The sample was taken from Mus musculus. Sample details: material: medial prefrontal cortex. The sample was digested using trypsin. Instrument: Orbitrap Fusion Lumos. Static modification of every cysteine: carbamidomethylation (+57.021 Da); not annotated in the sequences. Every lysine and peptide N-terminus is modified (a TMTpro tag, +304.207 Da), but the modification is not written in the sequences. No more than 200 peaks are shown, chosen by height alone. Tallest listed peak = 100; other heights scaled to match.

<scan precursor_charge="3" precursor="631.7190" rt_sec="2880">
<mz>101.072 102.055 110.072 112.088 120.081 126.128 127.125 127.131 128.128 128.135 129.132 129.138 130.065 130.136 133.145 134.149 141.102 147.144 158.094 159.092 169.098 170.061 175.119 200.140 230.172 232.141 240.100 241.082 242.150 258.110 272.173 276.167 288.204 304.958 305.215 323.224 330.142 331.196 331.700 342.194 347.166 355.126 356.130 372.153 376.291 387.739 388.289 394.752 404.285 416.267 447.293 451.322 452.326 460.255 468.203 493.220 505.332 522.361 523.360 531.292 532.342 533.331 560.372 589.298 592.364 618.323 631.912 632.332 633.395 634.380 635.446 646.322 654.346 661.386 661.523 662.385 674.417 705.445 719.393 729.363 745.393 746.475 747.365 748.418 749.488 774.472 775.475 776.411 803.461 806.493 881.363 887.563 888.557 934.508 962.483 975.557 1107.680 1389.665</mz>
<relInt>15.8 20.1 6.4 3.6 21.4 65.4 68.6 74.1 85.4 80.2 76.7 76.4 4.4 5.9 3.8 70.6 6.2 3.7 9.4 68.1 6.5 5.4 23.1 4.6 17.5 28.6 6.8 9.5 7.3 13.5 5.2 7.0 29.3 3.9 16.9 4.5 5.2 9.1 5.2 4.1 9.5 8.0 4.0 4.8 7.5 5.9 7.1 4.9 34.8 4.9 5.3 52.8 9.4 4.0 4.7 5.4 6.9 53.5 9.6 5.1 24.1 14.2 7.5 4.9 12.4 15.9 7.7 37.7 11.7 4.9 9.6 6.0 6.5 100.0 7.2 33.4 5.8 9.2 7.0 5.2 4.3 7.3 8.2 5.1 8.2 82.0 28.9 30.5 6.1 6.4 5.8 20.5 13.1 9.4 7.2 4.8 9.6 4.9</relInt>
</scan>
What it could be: {"VQELIQENLAK": "confident, 99%"}
Modified residues: only the fixed ones; Calculated mass: 1892.1228 Da; Mass error: +6.5 ppm; Share of listed intensity explained: 64%; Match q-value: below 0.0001; Source protein: Myotubularin-related protein 13 (Sbf2, E9PXF8); Species: Mus musculus; Observed mass: 1892.135 Da; Residues whose order the peaks leave open: Q6-E7
Peaks accounted for:
101.072,imm Q
102.055,imm E
126.128,reporter
127.125,reporter
127.131,reporter
128.128,reporter
128.135,reporter
129.132,reporter
129.138,reporter
130.136,reporter
133.145,reporter
134.149,reporter
305.215,tag ion
372.153,int(QEN)
376.291,a1
404.285,b1
451.322,y1
452.326,y1 13C
505.332,y2-NH3
522.361,y2
523.360,y2 13C
532.342,b2
633.395,a3
635.446,y3
661.386,b3
662.385,b3 13C
746.475,a4
749.488,y4
774.472,b4
775.475,b4 13C
887.563,b5
Probably mixed in: AALNELVECVGCTR [z=3] - y1 175.119, y2 276.167, b2 447.293, y4 493.220, b3 560.372, b4 674.417, b5 803.461, y7 881.363